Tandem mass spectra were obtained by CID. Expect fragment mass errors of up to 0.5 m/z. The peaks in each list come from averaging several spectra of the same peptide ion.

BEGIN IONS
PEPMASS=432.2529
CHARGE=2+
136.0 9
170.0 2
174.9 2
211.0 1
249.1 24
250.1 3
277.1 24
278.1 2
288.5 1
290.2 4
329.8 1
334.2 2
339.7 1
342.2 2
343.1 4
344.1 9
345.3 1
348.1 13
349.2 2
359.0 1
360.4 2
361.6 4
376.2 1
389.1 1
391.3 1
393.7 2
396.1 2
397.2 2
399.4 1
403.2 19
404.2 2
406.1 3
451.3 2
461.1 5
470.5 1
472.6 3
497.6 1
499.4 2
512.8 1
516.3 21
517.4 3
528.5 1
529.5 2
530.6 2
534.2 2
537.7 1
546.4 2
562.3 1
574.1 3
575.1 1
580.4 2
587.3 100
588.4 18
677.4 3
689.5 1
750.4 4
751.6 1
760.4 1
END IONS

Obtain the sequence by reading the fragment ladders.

The uncharged mass of the precursor at m/z 432.2529 (2+) is 862.491 Da.

y fragments, read from the C-terminus, starting with one water and one proton (19.018):
y2 290.2: +271.2 = a gap that may be D + R (this step gives no order)
y3 403.2: +113.0 = L/I
y4 516.3: +113.1 = L/I
y5 587.3: +71.0 = A
y6 750.4: +163.1 = Y
From the final y ion to the whole peptide (MH+): 113.1 = L/I

Reading from the N-terminal end, the b series starts at a proton (1.007):
b2 277.1: +276.1 = a gap that may be E + F, or E + M(+15.99), or L/I + Y (this step gives no order)
b3 348.1: +71.0 = A
b4 461.1: +113.0 = L/I
What is left from the last b ion to MH+ less water: 384.4 = an unresolved gap

These singly charged ions give only part of the sequence: LYALL[271.2]. Leu and Ile weigh the same, so both are written L.

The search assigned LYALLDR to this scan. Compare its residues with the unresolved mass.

271.2: DR, 271.128 by calculation
Peptide mass: 862.491 Da (calculated).

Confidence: confident
Fragment matches: {"immonium Y": 136.0, "a2": 249.1, "b2": 277.1, "y2": 290.2, "b3": 348.1, "y3": 403.2, "y3 isotope": 404.2, "b4": 461.1, "y4": 516.3, "y4 isotope": 517.4, "y5": 587.3, "y5 isotope": 588.4, "y6": 750.4, "y6 isotope": 751.6}